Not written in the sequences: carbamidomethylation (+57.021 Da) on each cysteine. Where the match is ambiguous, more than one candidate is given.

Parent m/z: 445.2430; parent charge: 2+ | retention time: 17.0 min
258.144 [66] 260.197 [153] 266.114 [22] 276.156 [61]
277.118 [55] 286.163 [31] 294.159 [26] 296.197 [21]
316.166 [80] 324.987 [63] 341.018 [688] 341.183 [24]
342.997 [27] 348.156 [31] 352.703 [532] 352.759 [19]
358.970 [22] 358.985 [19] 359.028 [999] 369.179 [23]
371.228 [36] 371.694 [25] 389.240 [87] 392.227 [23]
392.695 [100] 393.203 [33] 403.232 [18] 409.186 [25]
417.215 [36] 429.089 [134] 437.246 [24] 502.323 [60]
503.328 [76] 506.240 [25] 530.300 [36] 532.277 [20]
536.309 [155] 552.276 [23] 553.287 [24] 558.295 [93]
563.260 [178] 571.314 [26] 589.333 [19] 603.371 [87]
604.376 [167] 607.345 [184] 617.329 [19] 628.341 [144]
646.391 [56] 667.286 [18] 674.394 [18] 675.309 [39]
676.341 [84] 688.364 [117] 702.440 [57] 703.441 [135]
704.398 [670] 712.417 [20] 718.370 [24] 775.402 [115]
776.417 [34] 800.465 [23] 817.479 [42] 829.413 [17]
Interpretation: ANPAFEIK (prob. 99%)
Modifications: none
Calculated monoisotopic mass: 888.4705 Da
Mass error: +1.0 ppm
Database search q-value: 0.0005
Fragment annotation:
y_6+	704.40
y_6++	352.70
y_5+	607.35
y_4+	536.31
y_2+	260.20
internal PAFEI	558.30
y_3+	389.24
internal PAF	316.17
y_3-H2O+	371.23
internal AFE	348.16
b_3-NH3+	266.11
y_5-H2O+	589.33

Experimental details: Digestion enzyme: trypsin. How were the spectra acquired? On Orbitrap Exploris 480, using HCD.